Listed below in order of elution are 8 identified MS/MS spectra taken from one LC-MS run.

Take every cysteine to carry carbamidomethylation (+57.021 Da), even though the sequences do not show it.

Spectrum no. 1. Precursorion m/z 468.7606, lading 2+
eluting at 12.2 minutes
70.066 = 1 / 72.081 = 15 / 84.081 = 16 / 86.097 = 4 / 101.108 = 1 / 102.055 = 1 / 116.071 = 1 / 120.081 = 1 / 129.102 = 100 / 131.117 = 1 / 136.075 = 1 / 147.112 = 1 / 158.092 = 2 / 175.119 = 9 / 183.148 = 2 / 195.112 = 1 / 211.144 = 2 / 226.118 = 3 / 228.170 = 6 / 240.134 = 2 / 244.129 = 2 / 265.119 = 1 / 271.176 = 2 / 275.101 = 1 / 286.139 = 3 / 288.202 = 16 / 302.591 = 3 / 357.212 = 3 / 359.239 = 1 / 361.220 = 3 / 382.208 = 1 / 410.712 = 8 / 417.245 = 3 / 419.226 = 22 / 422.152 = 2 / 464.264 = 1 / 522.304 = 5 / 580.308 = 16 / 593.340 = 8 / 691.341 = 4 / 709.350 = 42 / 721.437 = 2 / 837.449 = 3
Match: VKEYELR [0.99]
Peaks accounted for: 72.08 = V immonium; 84.08 = K-NH3 immonium; 86.10 = L/I immonium; 101.11 = K immonium; 102.06 = E immonium; 136.08 = Y immonium; 158.09 = y(1)-NH3; 175.12 = y(1); 211.14 = b(2)-NH3; 228.17 = b(2); 271.18 = y(2)-NH3; 288.20 = y(2); 357.21 = b(3); 410.71 = y(6)-NH3++; 417.25 = y(3); 419.23 = y(6)++; 422.15 = internal-EYE; 580.31 = y(4); 691.34 = y(5)-H2O; 709.35 = y(5); 837.45 = y(6)

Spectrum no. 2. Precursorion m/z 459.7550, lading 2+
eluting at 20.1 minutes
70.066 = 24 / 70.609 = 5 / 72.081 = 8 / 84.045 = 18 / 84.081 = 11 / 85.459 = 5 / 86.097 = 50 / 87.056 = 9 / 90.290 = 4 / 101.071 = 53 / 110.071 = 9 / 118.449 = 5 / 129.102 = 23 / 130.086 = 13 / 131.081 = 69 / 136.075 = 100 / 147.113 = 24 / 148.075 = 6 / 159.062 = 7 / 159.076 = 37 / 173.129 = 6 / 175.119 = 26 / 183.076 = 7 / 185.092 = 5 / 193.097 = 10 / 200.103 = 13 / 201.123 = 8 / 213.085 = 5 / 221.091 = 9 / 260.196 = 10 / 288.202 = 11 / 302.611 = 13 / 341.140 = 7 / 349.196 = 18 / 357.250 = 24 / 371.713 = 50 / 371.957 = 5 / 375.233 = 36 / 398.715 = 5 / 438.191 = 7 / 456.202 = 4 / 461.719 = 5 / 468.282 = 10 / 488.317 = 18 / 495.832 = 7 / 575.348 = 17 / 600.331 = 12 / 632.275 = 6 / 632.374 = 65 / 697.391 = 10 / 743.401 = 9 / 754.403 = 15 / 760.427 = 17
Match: SAQGSLSLR [0.99]
Peaks accounted for: 84.05 = Q-NH3 immonium; 86.10 = L/I immonium; 101.07 = Q immonium; 131.08 = a(2); 159.08 = b(2); 173.13 = internal-SL-CO; 175.12 = y(1); 200.10 = internal-AQ; 201.12 = internal-SL; 288.20 = y(2); 371.71 = y(7)-H2O++; 375.23 = y(3); 488.32 = y(4); 575.35 = y(5); 632.37 = y(6); 743.40 = y(7)-NH3; 760.43 = y(7)

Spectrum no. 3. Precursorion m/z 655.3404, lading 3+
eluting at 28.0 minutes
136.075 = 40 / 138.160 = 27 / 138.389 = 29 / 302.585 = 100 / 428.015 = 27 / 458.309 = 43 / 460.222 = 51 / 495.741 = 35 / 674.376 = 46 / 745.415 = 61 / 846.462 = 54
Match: YAVRHEYAQTATDVIAR [0.90]
Peaks accounted for: 136.08 = Y immonium; 458.31 = y(4); 460.22 = b(7)++; 495.74 = b(8)++; 674.38 = y(6); 745.42 = y(7); 846.46 = y(8)

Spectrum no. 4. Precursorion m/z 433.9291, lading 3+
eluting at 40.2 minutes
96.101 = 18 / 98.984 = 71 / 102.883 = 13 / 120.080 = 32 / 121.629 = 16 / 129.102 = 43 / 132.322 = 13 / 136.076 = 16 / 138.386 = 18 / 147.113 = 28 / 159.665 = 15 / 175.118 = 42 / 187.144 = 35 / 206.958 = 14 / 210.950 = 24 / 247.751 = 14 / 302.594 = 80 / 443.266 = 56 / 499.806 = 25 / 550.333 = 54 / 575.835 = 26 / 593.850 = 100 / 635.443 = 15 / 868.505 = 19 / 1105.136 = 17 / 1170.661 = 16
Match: ISTIAGEIALRR [0.90]
Peaks accounted for: 175.12 = y(1); 443.27 = y(8)++; 499.81 = y(9)++; 550.33 = y(10)++; 593.85 = y(11)++; 868.51 = y(8)-NH3

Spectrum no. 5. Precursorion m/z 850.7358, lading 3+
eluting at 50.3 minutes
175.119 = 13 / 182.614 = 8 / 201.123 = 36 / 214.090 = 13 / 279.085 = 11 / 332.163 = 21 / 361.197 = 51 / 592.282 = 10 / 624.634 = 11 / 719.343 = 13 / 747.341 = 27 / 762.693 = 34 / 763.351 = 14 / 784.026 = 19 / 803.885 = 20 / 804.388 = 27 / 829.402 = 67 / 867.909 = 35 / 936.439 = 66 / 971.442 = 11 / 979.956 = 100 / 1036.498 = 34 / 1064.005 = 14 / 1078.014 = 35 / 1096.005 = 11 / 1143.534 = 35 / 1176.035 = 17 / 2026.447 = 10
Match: SIMM[Oxidation]LSHQLSTQCIREEEWR [0.95]
Peaks accounted for: 175.12 = y(1); 201.12 = b(2); 332.16 = b(3); 361.20 = y(2); 592.28 = b(5); 747.34 = y(11)++; 784.03 = y(18)+++; 803.89 = y(12)++; 804.39 = y(12)++ isotope; 829.40 = precursor-CH4SO+++; 867.91 = y(13)++; 936.44 = y(14)++; 971.44 = y(15)-NH3++; 979.96 = y(15)++; 1036.50 = y(16)++

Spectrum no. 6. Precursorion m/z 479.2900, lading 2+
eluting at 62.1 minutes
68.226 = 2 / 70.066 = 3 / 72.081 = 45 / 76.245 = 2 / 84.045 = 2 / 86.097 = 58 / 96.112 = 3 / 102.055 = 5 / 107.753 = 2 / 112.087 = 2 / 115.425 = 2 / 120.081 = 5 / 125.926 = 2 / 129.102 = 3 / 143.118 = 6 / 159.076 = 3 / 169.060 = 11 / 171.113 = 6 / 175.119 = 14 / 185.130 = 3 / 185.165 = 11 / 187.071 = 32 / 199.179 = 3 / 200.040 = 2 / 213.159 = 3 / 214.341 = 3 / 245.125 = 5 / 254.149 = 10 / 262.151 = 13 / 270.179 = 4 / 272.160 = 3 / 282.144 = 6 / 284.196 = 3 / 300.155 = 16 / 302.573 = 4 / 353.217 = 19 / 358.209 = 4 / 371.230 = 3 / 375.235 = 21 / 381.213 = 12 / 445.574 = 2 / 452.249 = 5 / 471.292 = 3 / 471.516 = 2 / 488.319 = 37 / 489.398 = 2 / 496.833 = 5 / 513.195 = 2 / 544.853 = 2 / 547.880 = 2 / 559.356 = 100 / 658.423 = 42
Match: EGLVALLSR [0.99]
Peaks accounted for: 72.08 = V immonium; 84.05 = E-H2O immonium; 86.10 = L/I immonium; 102.06 = a(1); 112.09 = R-NH3 immonium; 143.12 = internal-GL-CO; 159.08 = a(2); 169.06 = b(2)-H2O; 171.11 = internal-GL; 175.12 = y(1); 185.13 = internal-AL; 185.17 = internal-LV-CO; 187.07 = b(2); 213.16 = internal-LV; 245.13 = y(2)-NH3; 262.15 = y(2); 270.18 = internal-GLV; 272.16 = a(3); 282.14 = b(3)-H2O; 284.20 = internal-LVA; 300.16 = b(3); 358.21 = y(3)-NH3; 375.24 = y(3); 381.21 = b(4)-H2O; 452.25 = b(5)-H2O; 471.29 = y(4)-NH3; 488.32 = y(4); 559.36 = y(5); 658.42 = y(6)

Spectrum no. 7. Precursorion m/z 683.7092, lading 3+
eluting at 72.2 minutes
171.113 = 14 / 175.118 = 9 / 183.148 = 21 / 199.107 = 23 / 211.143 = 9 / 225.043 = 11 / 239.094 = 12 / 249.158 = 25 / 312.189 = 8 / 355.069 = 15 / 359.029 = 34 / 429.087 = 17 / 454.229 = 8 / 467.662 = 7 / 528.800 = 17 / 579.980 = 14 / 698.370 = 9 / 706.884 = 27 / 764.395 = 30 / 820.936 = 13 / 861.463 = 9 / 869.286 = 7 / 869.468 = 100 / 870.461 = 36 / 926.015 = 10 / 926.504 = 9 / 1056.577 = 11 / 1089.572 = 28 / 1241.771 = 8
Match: TPIPIDQVEPWTEIVRR [0.90]
Peaks accounted for: 171.11 = a(2); 175.12 = y(1); 183.15 = internal-PI-CO; 199.11 = b(2); 211.14 = internal-PI; 312.19 = b(3); 454.23 = internal-PIDQ; 528.80 = y(8)++; 579.98 = y(14)+++; 698.37 = y(11)-NH3++; 706.88 = y(11)++; 764.40 = y(12)++; 820.94 = y(13)++; 869.47 = y(14)++; 926.02 = y(15)++; 1056.58 = y(8)

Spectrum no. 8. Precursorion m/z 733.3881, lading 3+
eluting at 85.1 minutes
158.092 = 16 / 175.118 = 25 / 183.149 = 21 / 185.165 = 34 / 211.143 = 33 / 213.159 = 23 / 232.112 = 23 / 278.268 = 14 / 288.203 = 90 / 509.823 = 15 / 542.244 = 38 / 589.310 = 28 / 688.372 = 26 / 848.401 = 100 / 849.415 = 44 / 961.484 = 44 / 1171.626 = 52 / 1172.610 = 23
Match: LVTATPLESDPLICVWDLR [0.90]
Peaks accounted for: 158.09 = y(1)-NH3; 175.12 = y(1); 183.15 = internal-PL-CO; 185.17 = a(2); 211.14 = internal-PL; 213.16 = b(2); 288.20 = y(2); 542.24 = internal-PLESD; 589.31 = y(4); 688.37 = y(5); 848.40 = y(6); 961.48 = y(7); 1171.63 = y(9)

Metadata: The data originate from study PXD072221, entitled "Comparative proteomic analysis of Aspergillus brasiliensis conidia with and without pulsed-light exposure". Organism(s): Aspergillus brasiliensis CBS 101740. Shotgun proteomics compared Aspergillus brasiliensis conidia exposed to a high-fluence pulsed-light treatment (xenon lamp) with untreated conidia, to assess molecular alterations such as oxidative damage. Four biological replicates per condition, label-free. The sample: strain: CBS 101740; material: conidia; treatment: untreated control; dose: 0 J/cm2. The proteins had been digested by trypsin. Instrument for these spectra: Q Exactive HF.